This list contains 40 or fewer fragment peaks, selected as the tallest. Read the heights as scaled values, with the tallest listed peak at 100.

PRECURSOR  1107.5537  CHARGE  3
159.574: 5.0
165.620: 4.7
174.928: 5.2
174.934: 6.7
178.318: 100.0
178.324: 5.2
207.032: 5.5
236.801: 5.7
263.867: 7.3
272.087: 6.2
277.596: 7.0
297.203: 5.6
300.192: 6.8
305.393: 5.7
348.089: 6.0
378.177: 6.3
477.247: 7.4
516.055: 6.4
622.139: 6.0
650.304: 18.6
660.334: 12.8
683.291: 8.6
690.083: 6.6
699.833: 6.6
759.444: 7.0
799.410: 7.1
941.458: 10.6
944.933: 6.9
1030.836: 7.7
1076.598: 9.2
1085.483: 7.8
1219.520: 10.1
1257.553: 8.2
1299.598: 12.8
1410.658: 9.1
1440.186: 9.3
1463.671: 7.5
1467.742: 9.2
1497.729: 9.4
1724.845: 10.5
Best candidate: VVTAAHC[+57.0215]GVTTSDVVVAGEFDQ[+0.9840]GSSSEKIQKL - low, 55%; or VVTAAHC[+57.0215]GVTTSDVVVAGEFDQGSSSEKIQKL picked at isotope +1 - very low, 25%; or something else - very low, 20%
The extra dalton could be deamidation or an isotope peak.
Neutral mass: 3319.639 Da
Fragment matches for the leading candidate:
| m/z | ion |
|---|---|
| 650.304 | b13^2 |
| 1299.598 | b13 |
| 1724.845 | b18 |
| 1497.729 | b15 |
| 1440.186 | y27^2 |
| 1076.598 | y10 |
| 1467.742 | y13 |
| 1410.658 | b28^2 |
| 300.192 | b3 |
| 699.833 | b14^2 |

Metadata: Sample organism: Homo sapiens. Experimental condition: method: Orbitrap Fusion Lumos, chymotrypsin digest, EThcD. Peptides were produced with chymotrypsin as the protease. Fragmentation was done with HCD.